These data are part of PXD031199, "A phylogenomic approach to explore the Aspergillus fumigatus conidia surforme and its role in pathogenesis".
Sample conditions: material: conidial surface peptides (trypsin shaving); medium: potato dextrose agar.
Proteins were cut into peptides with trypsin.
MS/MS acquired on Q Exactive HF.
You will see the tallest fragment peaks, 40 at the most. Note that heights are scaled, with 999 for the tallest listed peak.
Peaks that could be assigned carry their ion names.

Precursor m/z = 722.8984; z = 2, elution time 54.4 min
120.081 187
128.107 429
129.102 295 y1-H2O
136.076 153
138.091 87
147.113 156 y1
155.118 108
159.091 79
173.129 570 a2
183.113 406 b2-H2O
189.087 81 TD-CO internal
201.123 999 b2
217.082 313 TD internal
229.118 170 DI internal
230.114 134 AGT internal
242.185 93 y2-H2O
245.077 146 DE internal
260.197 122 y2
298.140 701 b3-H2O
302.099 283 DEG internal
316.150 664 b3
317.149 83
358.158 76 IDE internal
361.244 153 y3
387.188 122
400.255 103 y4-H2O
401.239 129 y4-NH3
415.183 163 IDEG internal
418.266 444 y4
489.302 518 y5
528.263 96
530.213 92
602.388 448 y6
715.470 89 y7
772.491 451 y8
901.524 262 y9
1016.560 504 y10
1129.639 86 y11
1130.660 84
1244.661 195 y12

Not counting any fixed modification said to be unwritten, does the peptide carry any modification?
Negative.

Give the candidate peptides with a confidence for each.
VTDIDEGILAGTLK
P(correct): 99%
Other contenders: none

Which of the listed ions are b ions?
b2 and b3.

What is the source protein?
Class I hydrophobin 1 (rodA, P41746, Aspergillus fumigatus), residues 74 to 87 (shared; other genes: 5).

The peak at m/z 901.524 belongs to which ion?
The m/z 901.524 peak is y9, meaning the last 9 residues (EGILAGTLK), charge 1+.

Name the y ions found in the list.
y1, y2, y3, y4, y5, y6, y7, y8, y9, y10, y11 and y12.